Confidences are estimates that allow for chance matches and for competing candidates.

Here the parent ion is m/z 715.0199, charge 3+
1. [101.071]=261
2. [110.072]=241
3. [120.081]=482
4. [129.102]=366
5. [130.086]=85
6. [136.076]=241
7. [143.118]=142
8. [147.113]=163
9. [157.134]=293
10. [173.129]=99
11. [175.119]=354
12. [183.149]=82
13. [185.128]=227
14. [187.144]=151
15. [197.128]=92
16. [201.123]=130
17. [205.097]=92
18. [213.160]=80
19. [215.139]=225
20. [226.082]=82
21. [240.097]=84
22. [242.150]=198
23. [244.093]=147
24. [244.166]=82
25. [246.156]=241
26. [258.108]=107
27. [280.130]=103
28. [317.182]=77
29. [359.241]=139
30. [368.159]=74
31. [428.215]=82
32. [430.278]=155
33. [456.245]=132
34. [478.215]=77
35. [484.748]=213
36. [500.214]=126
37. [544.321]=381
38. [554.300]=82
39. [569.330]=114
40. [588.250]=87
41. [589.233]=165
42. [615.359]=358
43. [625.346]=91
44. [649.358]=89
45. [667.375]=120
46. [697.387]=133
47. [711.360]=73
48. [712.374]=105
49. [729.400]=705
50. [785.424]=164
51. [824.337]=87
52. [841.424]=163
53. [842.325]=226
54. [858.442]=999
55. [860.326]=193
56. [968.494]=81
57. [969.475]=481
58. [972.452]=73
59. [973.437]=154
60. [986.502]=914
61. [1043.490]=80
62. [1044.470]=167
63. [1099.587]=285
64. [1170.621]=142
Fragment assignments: {"y1 +R": 175.119, "y2 +A": 246.156, "y3 +L": 359.241, "y4 +A": 430.278, "y5 +N": 544.321, "y6 +A": 615.359, "y7 +N": 729.400, "y8 +E": 858.442, "y9 +Q": 986.502, "y10 +I": 1099.587, "y11 +A": 1170.621, "b2 +IA": 185.128, "b5 +DQ(deam)C(cam)": 589.233, "b9": 973.437, "b10 +A": 1044.470, "y7-NH3": 712.374, "y8-NH3": 841.424, "y9-H2O": 968.494, "y9-NH3": 969.475, "y9-H2O²⁺": 484.748, "a2": 157.134, "SL-CO internal": 173.129, "SL internal": 201.123, "EN-H2O internal": 226.082, "QE-H2O internal": 240.097, "IQ internal": 242.150, "EN internal": 244.093, "QE internal": 258.108, "PSSLA internal": 456.245, "PSSLAI internal": 569.330, "Q immonium": 101.071}
Candidate sequences: {"IADQ(deam)C(cam)PSSLAIQENANALAR": 0.85, "IADQC(cam)PSSLAIQENANALAR isolated at M+1": 0.10}
The 1 Da shift has two readings: isotope or deamidation.
PTMs: deamidation on Q4 and carbamidomethylation on C5; Formula: C88H147N27O33S; Calculated mass: 2142.0375 Da; Precursor error: +0.2 ppm; Share of listed intensity explained: 64%; Cleavages seen: 13 of 19; From protein: Fructose-bisphosphate aldolase B (ALDOB, P05062); Position in protein: 154-173; Taxon: Homo sapiens; Measured neutral mass: 2142.038 Da

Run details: The specimen is from Homo sapiens. Recorded for this sample: material: liver tissue; method: LC-MS/MS, Q Exactive HF. Proteins were proteolysed with trypsin. Fragmentation was done with HCD.